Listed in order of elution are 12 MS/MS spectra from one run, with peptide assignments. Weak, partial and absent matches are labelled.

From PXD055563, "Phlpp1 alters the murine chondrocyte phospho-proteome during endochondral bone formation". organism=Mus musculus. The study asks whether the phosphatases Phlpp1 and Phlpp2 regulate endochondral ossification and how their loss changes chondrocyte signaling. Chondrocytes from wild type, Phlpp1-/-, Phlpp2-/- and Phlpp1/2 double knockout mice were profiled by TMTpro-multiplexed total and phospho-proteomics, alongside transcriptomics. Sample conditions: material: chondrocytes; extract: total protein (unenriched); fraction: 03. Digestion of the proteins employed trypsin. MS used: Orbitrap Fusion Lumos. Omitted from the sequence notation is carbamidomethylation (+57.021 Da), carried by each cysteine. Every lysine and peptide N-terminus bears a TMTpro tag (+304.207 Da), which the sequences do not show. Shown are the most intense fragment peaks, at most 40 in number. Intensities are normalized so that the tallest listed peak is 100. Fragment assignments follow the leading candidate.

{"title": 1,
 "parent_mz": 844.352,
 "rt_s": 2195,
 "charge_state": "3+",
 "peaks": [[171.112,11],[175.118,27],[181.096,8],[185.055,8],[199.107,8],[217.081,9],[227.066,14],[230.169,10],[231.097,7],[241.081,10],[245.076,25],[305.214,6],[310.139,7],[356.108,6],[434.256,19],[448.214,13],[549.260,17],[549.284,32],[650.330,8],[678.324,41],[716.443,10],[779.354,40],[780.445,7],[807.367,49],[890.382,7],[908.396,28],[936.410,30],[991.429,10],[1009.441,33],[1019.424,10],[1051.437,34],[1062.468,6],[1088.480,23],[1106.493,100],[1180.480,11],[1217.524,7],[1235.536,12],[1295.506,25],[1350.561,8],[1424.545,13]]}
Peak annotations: y1 +R (175.118) | y3++ +GE (181.096) | y4 +S (448.214) | y5 +T (549.260) | y7 +TE (779.354) | y8 +E (908.396) | y9 +T (1009.441) | y10 +P (1106.493) | y11 +E (1235.536) | y12 +D (1350.561) | b1 +E (434.256) | b2 +D (549.284) | b3 +E (678.324) | b4 +E (807.367) | b5 +E (936.410) | b6 +D (1051.437) | b7 +E (1180.480) | b8 +D (1295.506) | b9 +E (1424.545) | y8-H2O (890.382) | y9-H2O (991.429) | y10-H2O (1088.480) | y11-H2O (1217.524) | a3 (650.330) | internal PT-CO (171.112) | internal PT (199.107) | internal DE-CO (217.081) | internal DE-H2O (227.066) | internal TE (231.097) | internal DE (245.076) | tag ion (305.214)
Matches: {"EDEEEDEDEPTETETSGER isolated at M+1": 0.99}
Source protein: Proline-rich AKT1 substrate 1 (Akt1s1, Q9D1F4)
Location: 102-120
Order not shown by the fragments: T13-E14, G17-E18

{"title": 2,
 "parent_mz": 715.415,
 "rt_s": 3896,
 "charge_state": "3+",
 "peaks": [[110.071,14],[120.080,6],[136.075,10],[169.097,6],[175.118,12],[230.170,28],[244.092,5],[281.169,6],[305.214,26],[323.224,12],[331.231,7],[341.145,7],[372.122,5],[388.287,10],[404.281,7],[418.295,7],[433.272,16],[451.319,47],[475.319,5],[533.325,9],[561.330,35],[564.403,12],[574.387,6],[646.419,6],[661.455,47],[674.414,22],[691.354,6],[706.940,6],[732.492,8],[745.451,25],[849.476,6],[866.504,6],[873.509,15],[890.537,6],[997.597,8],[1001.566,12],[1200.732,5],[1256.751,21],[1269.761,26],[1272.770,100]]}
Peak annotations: y1 +K (451.319) | y2 +L (564.403) | y3 +P (661.455) | y3++ (331.231) | y4 +A (732.492) | b1 +Q (433.272) | b2 +Q (561.330) | b3 +L (674.414) | b4 +A (745.451) | b5 +Q (873.509) | b6 +Q (1001.566) | a3 (646.419) | internal PA (169.097) | internal AN[Deamidated]G (244.092) | internal PAN[Deamidated]G (341.145) | tag ion (305.214)
Matches: {"QQLAQQPAN[Deamidated]GAAPLK": 0.90}
Source protein: 28S rRNA (cytosine-C(5))-methyltransferase (Nop2, Q922K7)
Location: 739-753
Order not shown by the fragments: P7-A11

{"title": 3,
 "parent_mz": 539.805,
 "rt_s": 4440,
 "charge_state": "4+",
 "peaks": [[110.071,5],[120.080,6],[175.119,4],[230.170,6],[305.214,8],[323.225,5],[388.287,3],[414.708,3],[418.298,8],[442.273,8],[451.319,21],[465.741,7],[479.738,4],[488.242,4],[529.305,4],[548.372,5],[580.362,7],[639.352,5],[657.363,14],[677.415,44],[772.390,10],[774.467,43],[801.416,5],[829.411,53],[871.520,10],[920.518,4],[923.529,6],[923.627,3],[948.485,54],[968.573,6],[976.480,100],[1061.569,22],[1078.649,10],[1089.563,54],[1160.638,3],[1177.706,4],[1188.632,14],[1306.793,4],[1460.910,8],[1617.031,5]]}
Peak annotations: y1 +K (451.319) | y2 +E (580.362) | y3 +P (677.415) | y4 +P (774.467) | y5 +P (871.520) | y6 +P (968.573) | b1 +H (442.273) | b2 +S (529.305) | b3 +Q (657.363) | b4 +N[Deamidated] (772.390) | b5 +G (829.411) | b6 +F (976.480) | b7 +I (1089.563) | b8 +V (1188.632) | b3-H2O (639.352) | b6-H2O++ (479.738) | a5 (801.416) | a6 (948.485) | a7 (1061.569) | a8 (1160.638) | Imm-H (110.071) | Imm-F (120.080) | tag ion (305.214)
Matches: {"HSQN[Deamidated]GFIVPPPPEK": 0.99}
Source protein: Sorting nexin-1 (Snx1, Q9WV80)
Location: 201-214
Order not shown by the fragments: none

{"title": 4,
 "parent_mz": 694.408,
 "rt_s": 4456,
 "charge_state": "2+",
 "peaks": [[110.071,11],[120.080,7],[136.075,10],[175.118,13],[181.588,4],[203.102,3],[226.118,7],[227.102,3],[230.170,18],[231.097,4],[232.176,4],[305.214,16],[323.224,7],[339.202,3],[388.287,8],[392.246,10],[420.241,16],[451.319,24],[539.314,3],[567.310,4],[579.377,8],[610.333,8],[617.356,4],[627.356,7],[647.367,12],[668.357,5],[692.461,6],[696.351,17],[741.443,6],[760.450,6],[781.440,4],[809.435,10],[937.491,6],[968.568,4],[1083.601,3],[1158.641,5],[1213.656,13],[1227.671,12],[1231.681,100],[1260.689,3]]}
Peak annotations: y1 +R (175.118) | y5 (627.356) | b3 +NVE (647.367) | b4 +I (760.450) | y5-NH3 (610.333) | tag ion (305.214)
Matches: {"NVEIPQLNR isolated at M+1": 0.75}

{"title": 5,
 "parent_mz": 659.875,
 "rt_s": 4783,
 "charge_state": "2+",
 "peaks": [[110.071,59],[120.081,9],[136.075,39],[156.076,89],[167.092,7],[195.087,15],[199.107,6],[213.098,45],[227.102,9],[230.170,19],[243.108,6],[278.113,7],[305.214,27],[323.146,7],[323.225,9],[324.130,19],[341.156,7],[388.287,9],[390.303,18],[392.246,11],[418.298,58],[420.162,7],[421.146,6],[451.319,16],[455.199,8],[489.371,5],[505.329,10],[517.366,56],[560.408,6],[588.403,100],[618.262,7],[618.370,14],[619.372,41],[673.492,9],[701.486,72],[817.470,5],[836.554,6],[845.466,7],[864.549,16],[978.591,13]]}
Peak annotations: y1 +H (156.076) | y2 +G (213.098) | y3 +Q (341.156) | y4 +N (455.199) | y5 +Y (618.262) | b1 +L (418.298) | b2 +V (517.366) | b3 +A (588.403) | b4 +L (701.486) | b5 +Y (864.549) | b6 +N (978.591) | y2-H2O (195.087) | y3-H2O (323.146) | y3-NH3 (324.130) | a1 (390.303) | a2 (489.371) | a3 (560.408) | a4 (673.492) | a5 (836.554) | internal NQ (243.108) | internal YN (278.113) | Imm-H (110.071) | Imm-Y (136.075) | tag ion (305.214)
Matches: {"LVALYNQGH": 0.99}
Source protein: Synaptic vesicle membrane protein VAT-1 homolog (Vat1, Q62465)
Location: 358-366
Order not shown by the fragments: none

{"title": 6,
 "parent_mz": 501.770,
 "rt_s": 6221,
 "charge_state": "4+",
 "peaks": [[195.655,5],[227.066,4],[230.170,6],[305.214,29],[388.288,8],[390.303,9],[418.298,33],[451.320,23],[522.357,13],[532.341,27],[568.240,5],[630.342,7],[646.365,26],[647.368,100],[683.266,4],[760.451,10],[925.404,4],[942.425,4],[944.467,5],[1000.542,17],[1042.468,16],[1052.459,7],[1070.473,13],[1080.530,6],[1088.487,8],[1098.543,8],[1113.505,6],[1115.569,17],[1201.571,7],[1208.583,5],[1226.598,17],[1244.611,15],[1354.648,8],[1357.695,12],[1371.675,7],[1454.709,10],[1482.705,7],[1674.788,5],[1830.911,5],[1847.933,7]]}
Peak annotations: y1 +K (451.320) | y2 +A (522.357) | y7 (1115.569) | y8 +E (1244.611) | y9 +L (1357.695) | b1 +L (418.298) | b2 +N (532.341) | b3 +D (647.368) | b4 +L (760.451) | b6 +ED[Cation:Ca] (1042.468) | b7 +A (1113.505) | b8 +L (1226.598) | b9 +Q (1354.648) | b10 +Q (1482.705) | y7-NH3 (1098.543) | y10-H2O (1454.709) | b3-NH3 (630.342) | b8-H2O (1208.583) | a1 (390.303) | tag ion (305.214)
Matches: {"LNDLEDALQQAK + a calcium ion in place of two protons (+37.947 Da) (site open)": 0.90}
Source protein: Keratin, type II cytoskeletal 1 (KRT1, P04264)
Location: 444-455

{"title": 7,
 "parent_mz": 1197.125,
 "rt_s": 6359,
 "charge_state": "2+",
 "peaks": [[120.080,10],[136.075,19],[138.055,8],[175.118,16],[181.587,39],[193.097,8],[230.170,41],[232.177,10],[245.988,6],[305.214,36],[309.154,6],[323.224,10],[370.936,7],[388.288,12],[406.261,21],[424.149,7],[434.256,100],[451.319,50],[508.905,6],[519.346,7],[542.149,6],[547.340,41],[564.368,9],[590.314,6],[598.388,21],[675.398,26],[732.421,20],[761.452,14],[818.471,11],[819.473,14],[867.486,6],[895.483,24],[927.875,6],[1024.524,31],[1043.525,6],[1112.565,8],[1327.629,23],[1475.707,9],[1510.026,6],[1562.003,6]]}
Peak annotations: y1 +K (451.319) | y2 +F (598.388) | y3 +Y (761.452) | y4 +G (818.471) | b1 +E (434.256) | b2 +L (547.340) | b3 +Q (675.398) | b4 +G (732.421) | b5 +Y (895.483) | b6 +E (1024.524) | b9 +STD (1327.629) | a1 (406.261) | a2 (519.346) | a5 (867.486) | Imm-F (120.080) | Imm-Y (136.075) | tag ion (305.214) | y4 iso1 (819.473)
Matches: {"ELQGYESTDFVGYFK isolated at M+2": 0.99}
Source protein: Scinderin (Scin, Q60604)
Location: 98-112
Order not shown by the fragments: S7-D9, F10-V11

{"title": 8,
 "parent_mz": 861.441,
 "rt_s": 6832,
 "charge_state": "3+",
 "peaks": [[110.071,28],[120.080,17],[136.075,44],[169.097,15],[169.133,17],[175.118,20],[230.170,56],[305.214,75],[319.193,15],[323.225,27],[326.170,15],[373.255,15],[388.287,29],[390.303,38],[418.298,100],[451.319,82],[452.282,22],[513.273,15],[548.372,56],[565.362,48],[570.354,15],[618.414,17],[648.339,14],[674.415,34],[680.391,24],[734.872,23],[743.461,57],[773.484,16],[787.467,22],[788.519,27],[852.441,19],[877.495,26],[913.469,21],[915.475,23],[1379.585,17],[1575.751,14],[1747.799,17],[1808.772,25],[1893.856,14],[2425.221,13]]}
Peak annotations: y1 +K (451.319) | y2 +P (548.372) | b1 +F (452.282) | b2 +L (565.362) | b3 +D (680.391) | b5 +GD (852.441) | b13 (1808.772) | Imm-F (120.080) | tag ion (305.214)
Matches: {"FLDGDEMTLADCNLLPK and a sodium ion in place of a proton (+21.982 Da), position not fixed by the fragments": 0.40}

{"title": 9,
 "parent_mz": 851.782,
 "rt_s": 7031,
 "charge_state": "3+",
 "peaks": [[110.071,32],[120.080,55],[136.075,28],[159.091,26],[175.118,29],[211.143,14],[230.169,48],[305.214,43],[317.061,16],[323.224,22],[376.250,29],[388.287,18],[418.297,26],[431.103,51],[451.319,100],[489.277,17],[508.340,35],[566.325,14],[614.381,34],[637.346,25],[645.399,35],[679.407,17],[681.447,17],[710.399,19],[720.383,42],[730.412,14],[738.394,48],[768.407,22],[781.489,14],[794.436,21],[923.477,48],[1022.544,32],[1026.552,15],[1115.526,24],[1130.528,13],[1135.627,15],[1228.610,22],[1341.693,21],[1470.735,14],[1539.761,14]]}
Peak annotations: y1 +K (451.319) | y2 +G (508.340) | y3 +H (645.399) | b2 +FN (566.325) | b3 +I (679.407) | b4 +D (794.436) | b5 +E (923.477) | b6 +V (1022.544) | b7 +L (1135.627) | Imm-H (110.071) | Imm-F (120.080) | Imm-W (159.091) | tag ion (305.214)
Matches: {"FNIDEVLQEWEAEHGK isolated at M+1": 0.99}
Source protein: REST corepressor 1 (Rcor1, Q8CFE3)
Location: 425-440
Order not shown by the fragments: F1-N2, Q8-E13

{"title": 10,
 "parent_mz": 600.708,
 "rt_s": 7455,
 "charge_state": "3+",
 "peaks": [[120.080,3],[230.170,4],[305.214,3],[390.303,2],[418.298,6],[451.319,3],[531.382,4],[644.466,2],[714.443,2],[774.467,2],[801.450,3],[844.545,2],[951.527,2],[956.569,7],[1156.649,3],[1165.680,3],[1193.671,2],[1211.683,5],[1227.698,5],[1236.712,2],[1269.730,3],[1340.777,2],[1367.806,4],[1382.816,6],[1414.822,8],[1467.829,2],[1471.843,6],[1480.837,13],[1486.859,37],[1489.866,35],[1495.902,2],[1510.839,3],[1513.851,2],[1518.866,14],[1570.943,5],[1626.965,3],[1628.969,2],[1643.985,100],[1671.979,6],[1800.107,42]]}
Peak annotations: y1 +K (451.319) | y5 (956.569) | y7 +AE (1156.649) | y8 +L (1269.730) | y9 +L (1382.816) | b1 +I (418.298) | b2 +L (531.382) | b3 +L (644.466) | b5 +AE (844.545) | b8 +LE[Cation:Na]Q (1236.712) | a1 (390.303) | parent (1800.107) | tag ion (305.214)
Matches: {"ILLAELEQLK with a sodium ion in place of a proton (+21.982 Da) (unlocalised)": 0.40}

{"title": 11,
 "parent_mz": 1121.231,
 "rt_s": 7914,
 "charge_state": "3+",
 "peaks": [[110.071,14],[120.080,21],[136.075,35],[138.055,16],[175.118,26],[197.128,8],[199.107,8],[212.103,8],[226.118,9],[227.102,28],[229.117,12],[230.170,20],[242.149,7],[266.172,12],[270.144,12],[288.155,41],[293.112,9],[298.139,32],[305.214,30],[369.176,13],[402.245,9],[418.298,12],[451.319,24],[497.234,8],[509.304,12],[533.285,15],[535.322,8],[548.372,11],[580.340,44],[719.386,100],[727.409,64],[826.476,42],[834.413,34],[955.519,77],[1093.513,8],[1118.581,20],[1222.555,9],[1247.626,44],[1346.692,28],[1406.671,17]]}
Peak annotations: y1 +R (175.118) | y4 +LGG (402.245) | y5 +M (533.285) | y7 +SV (719.386) | y8 +N[Deamidated] (834.413) | y10 +QM (1093.513) | y11 +E (1222.555) | y13 +AL (1406.671) | b2 +GF (509.304) | b3 +A (580.340) | b4 +F (727.409) | b5 +V (826.476) | b6 +E (955.519) | b7 +Y (1118.581) | b8 +E (1247.626) | b9 +V (1346.692) | internal VP (197.128) | internal PE-CO (199.107) | internal PE (227.102) | internal VE (229.117) | internal QL (242.149) | internal EY (293.112) | internal PEA (298.139) | internal PEAA (369.176) | internal PEAAQ (497.234) | Imm-F (120.080) | Imm-Y (136.075) | tag ion (305.214)
Matches: {"GFAFVEYEVPEAAQLALEQMN[Deamidated]SVMLGGR": 0.99}
Source protein: Poly(U)-binding-splicing factor PUF60 (Puf60, Q3UEB3)
Location: 176-203
Order not shown by the fragments: G1-F2, P10-L15, A16-L17, Q19-M20, S22-V23, L25-G27

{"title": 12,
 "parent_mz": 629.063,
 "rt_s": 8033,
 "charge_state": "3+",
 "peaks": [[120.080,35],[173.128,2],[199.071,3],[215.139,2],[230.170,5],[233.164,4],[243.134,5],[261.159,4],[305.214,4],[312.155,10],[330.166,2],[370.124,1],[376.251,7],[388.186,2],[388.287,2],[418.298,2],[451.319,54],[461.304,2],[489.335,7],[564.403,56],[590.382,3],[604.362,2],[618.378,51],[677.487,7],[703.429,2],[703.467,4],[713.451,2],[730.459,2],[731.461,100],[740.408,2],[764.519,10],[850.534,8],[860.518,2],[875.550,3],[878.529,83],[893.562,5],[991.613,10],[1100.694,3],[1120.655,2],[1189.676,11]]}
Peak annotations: y1 +K (451.319) | y2 +L (564.403) | y3 +L (677.487) | y4 +S (764.519) | y5 +E (893.562) | b1 +A (376.251) | b2 +L (489.335) | b3 +E (618.378) | b4 +L (731.461) | b5 +F (878.529) | b6 +L (991.613) | b7 +E (1120.655) | y5-H2O (875.550) | b4-H2O (713.451) | b5-H2O (860.518) | b8-H2O (1189.676) | a3 (590.382) | a4 (703.467) | a5 (850.534) | internal LE-CO (215.139) | internal LF-CO (233.164) | internal LE (243.134) | internal LF (261.159) | internal LES-H2O (312.155) | internal LES (330.166) | Imm-F (120.080) | tag ion (305.214)
Matches: {"ALELFLESLLK isolated at M+1": 0.99}
Source protein: Dr1-associated corepressor (Drap1, Q9D6N5)
Location: 41-51
Order not shown by the fragments: none